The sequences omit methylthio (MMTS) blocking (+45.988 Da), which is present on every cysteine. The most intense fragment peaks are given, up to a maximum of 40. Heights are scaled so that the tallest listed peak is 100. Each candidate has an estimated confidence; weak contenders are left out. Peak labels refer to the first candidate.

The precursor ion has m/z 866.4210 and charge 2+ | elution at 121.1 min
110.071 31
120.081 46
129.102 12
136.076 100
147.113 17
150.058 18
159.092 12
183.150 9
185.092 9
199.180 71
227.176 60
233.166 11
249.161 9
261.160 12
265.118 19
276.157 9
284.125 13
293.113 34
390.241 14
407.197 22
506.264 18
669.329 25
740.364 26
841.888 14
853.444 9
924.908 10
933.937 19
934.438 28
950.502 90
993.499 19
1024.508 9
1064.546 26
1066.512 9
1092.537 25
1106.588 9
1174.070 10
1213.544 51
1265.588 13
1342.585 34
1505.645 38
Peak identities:
147.113  y1
276.157  y2
407.197  y3
506.264  y4
669.329  y5
740.364  y6
853.444  y7
950.502  y8
1064.546  y9
1213.544  y10
1342.585  y11
1505.645  y12
227.176  b2
390.241  b3
129.102  y1-H2O
199.180  a2
265.118  int(YE-CO)
293.113  int(YE)
136.076  immonium Y
Leading candidate: LLYECNPIAYVMEK [0.90]
Modifications: only the fixed ones
Elemental formula: C78H122N16O22S3
Theoretical neutral mass: 1730.8082 Da
Matched intensity: 67%
Cleavages seen: 12 of 13
Observed mass: 1730.827 Da
Stretches of unproven order: none

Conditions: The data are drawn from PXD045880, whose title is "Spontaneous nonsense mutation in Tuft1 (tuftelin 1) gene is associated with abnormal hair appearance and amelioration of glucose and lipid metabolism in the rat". The sample material stems from Rattus norvegicus. Recorded for this sample: strain: BXH6 recombinant inbred; material: liver; genotype: wild type. Proteolytic enzyme: trypsin. The spectra come from Orbitrap Exploris 480, and fragmentation was by HCD.